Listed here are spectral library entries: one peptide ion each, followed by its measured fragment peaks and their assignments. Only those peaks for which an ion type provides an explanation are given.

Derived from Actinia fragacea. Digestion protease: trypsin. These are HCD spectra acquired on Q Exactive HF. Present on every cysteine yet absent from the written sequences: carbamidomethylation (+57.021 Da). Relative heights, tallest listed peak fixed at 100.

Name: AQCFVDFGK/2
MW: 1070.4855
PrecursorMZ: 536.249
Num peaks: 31
101.0709 16 imm Q
120.0805 89 imm F
129.1018 50 y1-H2O
130.0859 18 y1-NH3
133.0426 28 imm C(cam)
147.1122 52 y1
172.1074 10 a2
183.0757 87 b2-NH3
186.1231 16 y2-H2O
187.1071 8 y2-NH3
200.1021 93 b2
204.1335 48 y2
215.1016 5 internal VD
235.1068 6 internal DF-CO
263.1017 9 internal DF
280.1101 39 internal CF-CO
308.1049 43 internal CF
343.1061 6 b3-NH3
351.2009 95 y3
360.1317 18 b3
362.1695 20 internal FVD
407.1741 18 internal CFV
436.7003 6 y7(2+)
466.2272 79 y4
491.7224 15 y8-H2O(2+)
522.1996 34 internal CFVD
565.2952 54 y5
712.3633 50 y6
855.3685 12 y7-NH3
872.3925 100 y7
983.4222 25 y8-NH3
Conf.: 99%

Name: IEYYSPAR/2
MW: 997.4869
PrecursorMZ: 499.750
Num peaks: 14
102.0549 16 imm E
136.0752 57 imm Y
158.0916 7 y1-NH3
175.1181 48 y1
215.1381 64 a2
243.1328 51 b2
326.1815 14 y3-NH3
343.2092 13 y3
413.2118 6 y4-NH3
430.2387 29 y4
593.3007 40 y5
756.3630 100 y6
867.3942 5 y7-H2O
885.4039 34 y7
Conf.: 99%

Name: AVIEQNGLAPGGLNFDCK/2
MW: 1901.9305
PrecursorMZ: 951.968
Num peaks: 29
101.0708 8 imm Q
129.1016 21 y1-H2O
143.1175 8 a2
147.1119 5 y1
171.1117 15 b2
212.1020 4 internal PGG
228.1329 5 internal GGL
284.1951 12 b3
307.1428 14 y2
356.1911 7 internal NGLA
371.1903 6 internal IEQ
413.2376 5 b4
422.1698 5 y3
439.2271 32 internal PGGLN
470.2581 8 internal VIEQ
569.2323 5 y4
683.2772 12 y5
695.3323 5 b7-NH3
712.3577 6 b7
853.3798 8 y7
910.4003 9 y8
989.4462 7 y9-H2O
990.4272 6 y9-NH3
1007.4559 100 y9
1078.4915 31 y10
1248.5908 11 y12
1362.6377 5 y13
1363.6305 6 y13 isotope
1473.6757 5 y14-NH3
Conf.: 99%